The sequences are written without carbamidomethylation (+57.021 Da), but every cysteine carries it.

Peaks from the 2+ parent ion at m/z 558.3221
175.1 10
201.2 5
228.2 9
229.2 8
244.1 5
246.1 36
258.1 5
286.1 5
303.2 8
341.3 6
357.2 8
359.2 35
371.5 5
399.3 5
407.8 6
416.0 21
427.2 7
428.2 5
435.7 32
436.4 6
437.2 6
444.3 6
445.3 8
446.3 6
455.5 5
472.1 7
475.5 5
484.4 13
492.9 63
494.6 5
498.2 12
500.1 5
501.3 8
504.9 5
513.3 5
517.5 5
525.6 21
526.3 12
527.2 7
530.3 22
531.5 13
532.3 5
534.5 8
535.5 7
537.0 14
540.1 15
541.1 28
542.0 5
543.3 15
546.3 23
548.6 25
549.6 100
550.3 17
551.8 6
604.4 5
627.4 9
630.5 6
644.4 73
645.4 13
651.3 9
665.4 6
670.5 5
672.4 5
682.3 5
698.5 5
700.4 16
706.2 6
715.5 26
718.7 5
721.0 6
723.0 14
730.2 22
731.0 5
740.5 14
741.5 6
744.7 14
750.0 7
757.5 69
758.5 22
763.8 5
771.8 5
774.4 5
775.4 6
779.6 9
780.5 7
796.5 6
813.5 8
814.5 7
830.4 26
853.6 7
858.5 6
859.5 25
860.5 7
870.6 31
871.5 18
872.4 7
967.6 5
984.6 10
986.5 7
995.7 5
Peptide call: MNLLNNLKR
Estimated confidence: 99%
Modified residues: none
Chemical formula: C47H86N16O13S
Calculated mass: 1114.6281 Da
Share of listed intensity explained: 46%
Backbone bonds with an ion: 8 of 8
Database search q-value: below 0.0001
Organism: Staphylococcus aureus
Neutral mass: 1114.630 Da
Stretches of unproven order: none
Ions assigned:
  175.1 y1
  246.1 b2
  303.2 y2
  359.2 b3
  399.3 y3-NH3
  435.7 y7++
  444.3 a4
  492.9 y8++
  513.3 y4-NH3
  530.3 y4
  549.6 prec-H2O++
  627.4 y5-NH3
  644.4 y5
  645.4 y5 13C
  682.3 b6-H2O
  700.4 b6
  757.5 y6
  758.5 y6 13C
  796.5 b7-NH3
  813.5 b7
  870.6 y7
  871.5 y7 13C
  967.6 y8-NH3
  984.6 y8

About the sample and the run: Sample: Staphylococcus aureus subsp. aureus str. Newman. Experimental condition: strain: Newman; material: cells; medium: chemically defined medium without methionine; treatment: methionine addition after methionine deprivation; dose: 10 mM methionine; time: 240 min after methionine addition; method: Orbitrap Elite, label-free. The peptides come from proteins digested with trypsin. Method used for fragmentation: CID. Fragment masses are of low resolution, good to about 0.5 m/z.